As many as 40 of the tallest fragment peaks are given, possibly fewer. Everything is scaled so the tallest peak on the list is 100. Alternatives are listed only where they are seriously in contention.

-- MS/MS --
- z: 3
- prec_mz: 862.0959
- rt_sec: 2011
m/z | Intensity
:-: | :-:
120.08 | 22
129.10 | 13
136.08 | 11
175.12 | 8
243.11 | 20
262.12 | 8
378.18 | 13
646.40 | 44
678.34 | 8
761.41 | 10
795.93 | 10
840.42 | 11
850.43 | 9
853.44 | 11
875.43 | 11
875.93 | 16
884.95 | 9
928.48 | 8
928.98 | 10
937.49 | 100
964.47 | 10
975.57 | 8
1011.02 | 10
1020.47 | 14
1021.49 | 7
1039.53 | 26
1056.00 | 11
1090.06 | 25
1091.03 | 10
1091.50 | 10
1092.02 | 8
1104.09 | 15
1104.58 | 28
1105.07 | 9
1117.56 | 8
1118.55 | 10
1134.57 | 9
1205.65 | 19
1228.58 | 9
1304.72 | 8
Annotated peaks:
120.08 immonium F
129.10 y1-18
136.08 immonium Y
243.11 b3
646.40 y5
795.93 y14^2
853.44 y15^2
928.48 y17-18^2
928.98 y17-17^2
937.49 y17^2
975.57 y8
1011.02 y18^2
1039.53 y19^2
1090.06 y20^2
1205.65 y10
1304.72 y11
Possible peptides:
1) AGNYTGFPADGTQVTELTDPVFRK (firm)
PTMs: none
Formula: C115H174N30O38
Calculated mass: 2583.2605 Da
Precursor error: +2.1 ppm
Explained intensity: 57%
Cleavages seen: 11 of 23
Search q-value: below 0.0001
Protein: Trypsin-like protein serine protease typically periplasmic contain C-terminal PDZ domain-like protein (Amuc_0670, B2UPX2)
Neutral mass: 2583.266 Da
Order taken from the database: A1-N3, P8-A9, G11-Q13, T15-E16, L17-D19, P20-K24

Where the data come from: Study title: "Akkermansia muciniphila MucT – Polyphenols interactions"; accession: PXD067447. Sample: Akkermansia muciniphila ATCC BAA-835. Recorded for this sample: strain: MucT (ATCC BAA-835); material: cells; medium: basal medium; treatment: vehicle control; time: 12 h. The peptides result from digestion with trypsin. Instrument = Orbitrap Exploris 480; fragmentation = HCD.